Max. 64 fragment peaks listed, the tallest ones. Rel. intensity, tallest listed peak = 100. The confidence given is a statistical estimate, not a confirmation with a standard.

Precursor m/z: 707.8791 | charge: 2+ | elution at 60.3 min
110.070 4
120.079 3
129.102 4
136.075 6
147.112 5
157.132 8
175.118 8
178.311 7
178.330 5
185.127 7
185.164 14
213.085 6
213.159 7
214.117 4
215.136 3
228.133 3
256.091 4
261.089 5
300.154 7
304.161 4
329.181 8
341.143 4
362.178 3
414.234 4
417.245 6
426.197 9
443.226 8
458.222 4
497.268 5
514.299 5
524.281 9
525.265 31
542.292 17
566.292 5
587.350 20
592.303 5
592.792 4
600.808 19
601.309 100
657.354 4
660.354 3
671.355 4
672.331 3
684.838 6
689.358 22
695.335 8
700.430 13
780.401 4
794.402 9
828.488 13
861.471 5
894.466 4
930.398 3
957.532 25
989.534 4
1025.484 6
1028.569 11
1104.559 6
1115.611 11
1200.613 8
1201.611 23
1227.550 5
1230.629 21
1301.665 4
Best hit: LADSAEQLGLLER
Est. probability: 99%
Modified residues: none | Formula: C60H103N17O22 | Calculated monoisotopic mass: 1413.7464 Da | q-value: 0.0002 | Protein match: BY PROTMAP: gi|472583857|gb|EMS21473.1| two-component system, chemotaxis family, sensor kinase Cph1 [Rhodosporidium toruloides NP11] gi|647403657|emb|CDR49748.1| RHTO0S31e00738g1_1 [Rhodosporidium... (FGENESH: predicted gene_16.39, A0A0K3CR20) | Location: 220-232 | Precursor neutral mass: 1413.744 Da | Order not shown by the fragments: G9-L10
Fragment annotation:
157.132 → a2
175.118 → y1
185.127 → b2
300.154 → b3
304.161 → y2
417.245 → y3
458.222 → b5
587.350 → y5
700.430 → y6
828.488 → y7
957.532 → y8
1028.569 → y9
1115.611 → y10
1230.629 → y11
1301.665 → y12

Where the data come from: The study covers Yarrowia lipolytica and Rhodotorula toruloides. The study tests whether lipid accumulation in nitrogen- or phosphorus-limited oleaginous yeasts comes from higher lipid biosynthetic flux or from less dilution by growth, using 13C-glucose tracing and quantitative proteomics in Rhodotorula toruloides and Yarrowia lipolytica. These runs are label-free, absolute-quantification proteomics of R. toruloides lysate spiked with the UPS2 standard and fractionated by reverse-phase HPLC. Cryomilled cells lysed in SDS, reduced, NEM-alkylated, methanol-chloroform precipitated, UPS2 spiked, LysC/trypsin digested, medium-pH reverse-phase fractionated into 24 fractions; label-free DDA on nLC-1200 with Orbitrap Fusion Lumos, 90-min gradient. Conditions of this sample: strain: IFO0880; material: cells; method: label-free data-dependent acquisition, Orbitrap Fusion Lumos. Digestion of the proteins employed trypsin. Fragmentation type: HCD.